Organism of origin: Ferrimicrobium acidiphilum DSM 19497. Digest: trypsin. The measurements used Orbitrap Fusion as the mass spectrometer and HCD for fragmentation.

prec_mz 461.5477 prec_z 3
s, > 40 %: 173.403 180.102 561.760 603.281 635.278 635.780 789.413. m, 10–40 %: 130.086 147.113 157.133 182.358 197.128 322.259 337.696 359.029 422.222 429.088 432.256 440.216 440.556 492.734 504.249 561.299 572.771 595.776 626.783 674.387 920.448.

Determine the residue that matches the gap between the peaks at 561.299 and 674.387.
For a gap of 113.088, the match is leucine or isoleucine (L/I), with residue mass 113.084.

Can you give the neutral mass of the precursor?
A neutral mass of 1381.621 Da follows from (m/z − 1.00728) × 3.

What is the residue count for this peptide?
Peptide length = 11 residues.

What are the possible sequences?
IM[Oxidation]DSMDLEREK
Chance of being right: 99%

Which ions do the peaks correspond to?
130.09  y1-NH3+
147.11  y1+
197.13  b2-CH4SO+
337.70  y5++
432.26  y3+
440.22  precursor-CH4SO+++
504.25  y8++
561.30  y4+
561.76  y9++
603.28  y10-CH4SO++
635.28  y10++
635.78  y10++ isotope
674.39  y5+
789.41  y6+
920.45  y7+